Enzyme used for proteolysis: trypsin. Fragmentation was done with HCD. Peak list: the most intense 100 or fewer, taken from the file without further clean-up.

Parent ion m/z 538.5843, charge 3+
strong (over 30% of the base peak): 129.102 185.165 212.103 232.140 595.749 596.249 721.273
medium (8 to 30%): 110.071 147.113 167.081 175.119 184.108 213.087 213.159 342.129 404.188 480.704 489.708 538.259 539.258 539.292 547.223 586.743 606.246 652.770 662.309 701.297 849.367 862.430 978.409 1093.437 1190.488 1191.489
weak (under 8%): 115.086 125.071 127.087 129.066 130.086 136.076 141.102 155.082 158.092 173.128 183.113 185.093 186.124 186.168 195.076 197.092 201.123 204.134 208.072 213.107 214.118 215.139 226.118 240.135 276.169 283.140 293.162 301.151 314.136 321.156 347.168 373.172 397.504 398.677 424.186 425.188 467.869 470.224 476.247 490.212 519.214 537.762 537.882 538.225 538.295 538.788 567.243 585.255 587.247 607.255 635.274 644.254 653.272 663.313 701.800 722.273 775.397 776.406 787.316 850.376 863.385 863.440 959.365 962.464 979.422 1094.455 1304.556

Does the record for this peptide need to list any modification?
Yes, the peptide bears deamidation on Q7.

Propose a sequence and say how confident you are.
LVPNPDQ[+0.9840]KDSDGDGR (prob. 0.99)

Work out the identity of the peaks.
y(1)-17	158.092
y(1)	175.119
internal PN-28	184.108
internal PD-28	185.093
a(2)	185.165
a(2)+i	186.168
internal PN	212.103
internal PD	213.087
internal PN+i	213.107
b(2)	213.159
y(2)	232.140
internal PDQ[+0.9840]	342.129
y(3)	347.168
internal DQ[+0.9840]K	373.172
y(4)	404.188
y(8)^2	425.188
y(13)^3	467.869
internal PDQ[+0.9840]K	470.224
y(9)-18^2	480.704
y(9)^2	489.708
y(9)^2+i	490.212
y(5)	519.214
y(10)^2	547.223
internal PDQ[+0.9840]KD	585.255
y(11)-18^2	586.743
y(11)-18^2+i	587.247
y(11)^2	595.749
y(11)^2+i	596.249
y(6)	606.246
y(12)-17^2	644.254
y(12)^2	652.770
y(12)^2+i	653.272
y(13)^2	701.297
y(13)^2+i	701.800
y(7)	721.273
y(7)+i	722.273
y(8)	849.367
y(8)+i	850.376
y(9)	978.409
y(10)	1093.437
y(11)	1190.488
y(11)+i	1191.489
Probably co-isolated: VNSLGETAER, charge 2, m/z 538.27; its peaks: b(2) 214.118, b(3) 301.151, y(4) 476.247, y(6) 662.309, y(7) 775.397, y(8) 862.430